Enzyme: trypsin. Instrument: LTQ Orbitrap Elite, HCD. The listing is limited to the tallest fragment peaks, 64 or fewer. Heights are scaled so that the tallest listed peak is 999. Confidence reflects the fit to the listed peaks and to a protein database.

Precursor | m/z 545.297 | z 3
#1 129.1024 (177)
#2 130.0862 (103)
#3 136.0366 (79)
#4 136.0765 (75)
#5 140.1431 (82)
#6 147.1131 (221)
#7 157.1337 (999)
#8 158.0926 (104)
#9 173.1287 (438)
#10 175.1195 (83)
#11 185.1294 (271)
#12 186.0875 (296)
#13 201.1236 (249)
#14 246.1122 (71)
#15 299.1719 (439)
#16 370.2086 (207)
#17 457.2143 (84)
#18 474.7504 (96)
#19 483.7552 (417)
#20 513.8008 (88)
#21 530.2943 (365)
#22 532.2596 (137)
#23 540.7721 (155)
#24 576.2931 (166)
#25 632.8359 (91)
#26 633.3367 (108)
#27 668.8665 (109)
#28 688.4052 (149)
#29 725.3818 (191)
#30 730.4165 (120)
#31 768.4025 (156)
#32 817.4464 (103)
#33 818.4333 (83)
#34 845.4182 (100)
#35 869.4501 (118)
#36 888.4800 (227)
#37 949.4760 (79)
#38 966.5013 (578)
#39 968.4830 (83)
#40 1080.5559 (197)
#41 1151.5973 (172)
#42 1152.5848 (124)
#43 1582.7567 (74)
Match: AINALANPTTNSYKR (0.90)
Chemical formula: C70H116N22O23
Matched intensity: 62%
Bonds covered: 9 of 14
Precursor neutral mass: 1632.869 Da
Residues the ladder does not order: A1-I2, T10-K14
Peaks accounted for:
  175.1195 y1
  768.4025 y6
  869.4501 y7
  966.5013 y8
  483.7552 y8++
  1080.5559 y9
  540.7721 y9++
  1151.5973 y10
  576.2931 y10++
  632.8359 y11++
  725.3818 y13++
  185.1294 b2
  299.1719 b3
  370.2086 b4
  158.0926 y1-NH3
  949.4760 y8-NH3
  474.7504 y8-H2O++
  532.2596 y9-NH3++
  157.1337 a2
  186.0875 int. NA
  136.0765 immonium Y
  633.3367 y11++ isotope